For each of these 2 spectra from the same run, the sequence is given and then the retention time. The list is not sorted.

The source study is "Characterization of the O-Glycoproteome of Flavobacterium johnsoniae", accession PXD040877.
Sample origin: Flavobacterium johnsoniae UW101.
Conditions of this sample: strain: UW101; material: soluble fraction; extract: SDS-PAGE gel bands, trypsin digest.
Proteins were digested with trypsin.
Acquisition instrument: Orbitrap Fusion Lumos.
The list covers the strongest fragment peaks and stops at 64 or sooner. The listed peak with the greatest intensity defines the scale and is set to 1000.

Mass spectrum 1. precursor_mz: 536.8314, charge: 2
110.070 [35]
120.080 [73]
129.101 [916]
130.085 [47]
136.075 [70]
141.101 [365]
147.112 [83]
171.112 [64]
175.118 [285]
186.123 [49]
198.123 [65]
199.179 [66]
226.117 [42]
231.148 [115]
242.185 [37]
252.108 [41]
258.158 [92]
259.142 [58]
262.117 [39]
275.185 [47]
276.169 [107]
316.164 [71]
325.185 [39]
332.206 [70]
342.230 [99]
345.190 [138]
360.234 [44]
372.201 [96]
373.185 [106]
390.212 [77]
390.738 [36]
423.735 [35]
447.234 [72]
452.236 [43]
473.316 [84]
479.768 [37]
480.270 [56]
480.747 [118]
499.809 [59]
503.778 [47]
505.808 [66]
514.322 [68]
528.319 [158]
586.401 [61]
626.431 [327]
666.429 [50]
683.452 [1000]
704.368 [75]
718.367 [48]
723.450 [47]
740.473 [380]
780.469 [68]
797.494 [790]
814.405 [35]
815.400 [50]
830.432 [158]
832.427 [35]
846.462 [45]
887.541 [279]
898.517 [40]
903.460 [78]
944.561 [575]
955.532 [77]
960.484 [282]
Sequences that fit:
1. KFNPILK(+57.02)R (highly likely, 90%)
What each peak is:
| m/z | ion |
|---|---|
| 120.080 | immonium F |
| 175.118 | y1 |
| 258.158 | b2-H2O |
| 259.142 | b2-NH3 |
| 262.117 | int. FN |
| 276.169 | b2 |
| 325.185 | int. NPI |
| 342.230 | y5²⁺ |
| 360.234 | y2 |
| 372.201 | b3-H2O |
| 373.185 | b3-NH3 |
| 390.212 | b3 |
| 390.738 | y6-NH3²⁺ |
| 473.316 | y3 |
| 528.319 | precursor-NH3²⁺ |
| 586.401 | y4 |
| 666.429 | y5-NH3 |
| 683.452 | y5 |
| 780.469 | y6-NH3 |
| 797.494 | y6 |
| 944.561 | y7 |
Retention time: 21.7 min

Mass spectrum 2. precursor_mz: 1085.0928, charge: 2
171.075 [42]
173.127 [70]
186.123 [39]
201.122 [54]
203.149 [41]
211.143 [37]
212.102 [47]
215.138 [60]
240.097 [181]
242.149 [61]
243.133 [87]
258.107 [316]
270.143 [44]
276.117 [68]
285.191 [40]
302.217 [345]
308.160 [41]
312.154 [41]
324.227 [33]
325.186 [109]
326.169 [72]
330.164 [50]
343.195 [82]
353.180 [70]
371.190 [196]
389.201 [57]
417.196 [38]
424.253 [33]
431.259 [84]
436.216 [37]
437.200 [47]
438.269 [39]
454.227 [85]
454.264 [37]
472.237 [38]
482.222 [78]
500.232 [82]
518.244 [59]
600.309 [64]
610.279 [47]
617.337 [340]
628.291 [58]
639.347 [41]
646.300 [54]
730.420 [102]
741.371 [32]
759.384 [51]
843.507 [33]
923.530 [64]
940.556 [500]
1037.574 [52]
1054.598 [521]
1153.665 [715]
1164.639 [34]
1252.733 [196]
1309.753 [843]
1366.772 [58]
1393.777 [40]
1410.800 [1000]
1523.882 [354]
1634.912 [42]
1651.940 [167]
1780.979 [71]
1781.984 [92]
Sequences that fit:
1. TSSLEQLTGVVNPLIWEVR(+28.03) (highly likely, 90%)
What each peak is:
| m/z | ion |
|---|---|
| 171.075 | b2-H2O |
| 173.127 | int. SL-CO |
| 186.123 | y1-NH3 |
| 201.122 | int. SL |
| 203.149 | y1 |
| 211.143 | int. PL |
| 212.102 | int. NP |
| 215.138 | int. LT |
| 242.149 | int. QL |
| 243.133 | int. LE |
| 258.107 | b3-H2O |
| 276.117 | b3 |
| 285.191 | y2-NH3 |
| 302.217 | y2 |
| 312.154 | int. SLE-H2O |
| 324.227 | int. PLI |
| 325.186 | int. NPL |
| 330.164 | int. SLE |
| 343.195 | int. QLT |
| 371.190 | b4-H2O |
| 389.201 | b4 |
| 417.196 | int. SSLE |
| 424.253 | int. VNPL |
| 431.259 | y3 |
| 438.269 | int. NPLI |
| 472.237 | int. EQLT |
| 500.232 | b5-H2O |
| 518.244 | b5 |
| 600.309 | y4-NH3 |
| 617.337 | y4 |
| 628.291 | b6-H2O |
| 639.347 | int. PLIWE |
| 646.300 | b6 |
| 730.420 | y5 |
| 741.371 | b7-H2O |
| 759.384 | b7 |
| 843.507 | y6 |
| 923.530 | y7-NH3 |
| 940.556 | y7 |
| 1037.574 | y8-NH3 |
| 1054.598 | y8 |
| 1153.665 | y9 |
| 1252.733 | y10 |
| 1309.753 | y11 |
| 1393.777 | y12-NH3 |
| 1410.800 | y12 |
| 1523.882 | y13 |
| 1634.912 | y14-NH3 |
| 1651.940 | y14 |
| 1780.979 | y15 |
| 1781.984 | y15 13C |
Retention time: 49.5 min